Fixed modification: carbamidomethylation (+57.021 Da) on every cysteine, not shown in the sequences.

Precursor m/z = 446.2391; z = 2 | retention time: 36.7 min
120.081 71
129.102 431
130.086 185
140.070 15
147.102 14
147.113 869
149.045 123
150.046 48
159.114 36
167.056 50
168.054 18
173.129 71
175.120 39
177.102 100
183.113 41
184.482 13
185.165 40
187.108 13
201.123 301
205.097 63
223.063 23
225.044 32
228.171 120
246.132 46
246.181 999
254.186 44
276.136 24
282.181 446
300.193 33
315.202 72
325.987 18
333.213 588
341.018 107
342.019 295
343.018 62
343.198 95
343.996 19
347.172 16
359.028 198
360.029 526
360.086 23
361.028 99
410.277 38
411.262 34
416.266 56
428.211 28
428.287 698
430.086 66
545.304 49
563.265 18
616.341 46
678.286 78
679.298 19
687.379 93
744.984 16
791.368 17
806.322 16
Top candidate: GFAAEGALR [60%] / another sequence or form [40%]
Neutral mass: 890.464 Da
Annotated peaks:
120.081  imm. F
175.120  y1+
177.102  a2+
205.097  b2+
276.136  b3+
347.172  b4+
416.266  y4+
545.304  y5+
616.341  y6+
687.379  y7+

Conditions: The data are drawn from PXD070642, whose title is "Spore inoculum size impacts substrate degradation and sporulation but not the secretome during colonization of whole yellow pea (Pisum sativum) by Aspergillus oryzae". Organisms in this study: Lathyrus oleraceus and Aspergillus oryzae RIB40. The sample: material: aqueous extract of colonized pea; time: 7 days; medium: whole yellow pea (solid-state fermentation). For digestion, trypsin was used. Spectra were acquired on Orbitrap Exploris 480.